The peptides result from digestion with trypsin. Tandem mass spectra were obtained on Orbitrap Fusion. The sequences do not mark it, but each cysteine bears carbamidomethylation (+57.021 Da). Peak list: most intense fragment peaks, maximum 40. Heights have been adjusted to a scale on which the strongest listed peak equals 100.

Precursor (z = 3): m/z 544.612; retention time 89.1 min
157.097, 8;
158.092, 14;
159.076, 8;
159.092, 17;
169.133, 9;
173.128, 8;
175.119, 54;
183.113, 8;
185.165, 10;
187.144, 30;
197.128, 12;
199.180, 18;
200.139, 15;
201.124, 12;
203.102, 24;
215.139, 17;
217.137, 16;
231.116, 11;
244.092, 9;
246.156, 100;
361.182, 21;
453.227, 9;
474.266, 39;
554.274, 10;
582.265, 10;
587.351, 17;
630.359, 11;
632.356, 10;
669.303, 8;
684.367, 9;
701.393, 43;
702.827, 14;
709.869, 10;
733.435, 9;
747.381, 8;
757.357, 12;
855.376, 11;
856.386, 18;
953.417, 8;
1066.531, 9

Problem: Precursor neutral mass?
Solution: First m/z − 1.00728, then × 3: 1630.814 Da.

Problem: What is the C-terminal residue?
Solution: R, arginine.

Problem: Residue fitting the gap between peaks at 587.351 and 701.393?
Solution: The interval measures 114.042 and matches asparagine (N), residue mass 114.043.

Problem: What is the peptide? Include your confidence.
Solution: TTNEDTLGVNIIDAR
Conf.: 0.99

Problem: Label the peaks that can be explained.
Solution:
157.097,int. GV
158.092,y1-NH3
175.119,y1
187.144,int. TL-CO
197.128,int. TL-H2O
203.102,b2
215.139,int. TL
244.092,int. NE
246.156,y2
361.182,y3
474.266,y4
587.351,y5
684.367,y6-NH3
701.393,y6

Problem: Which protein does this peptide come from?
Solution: Agmatinase (speB-3, Q5LQM1, Ruegeria pomeroyi), residues 204 to 218.

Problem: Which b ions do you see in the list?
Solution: b2.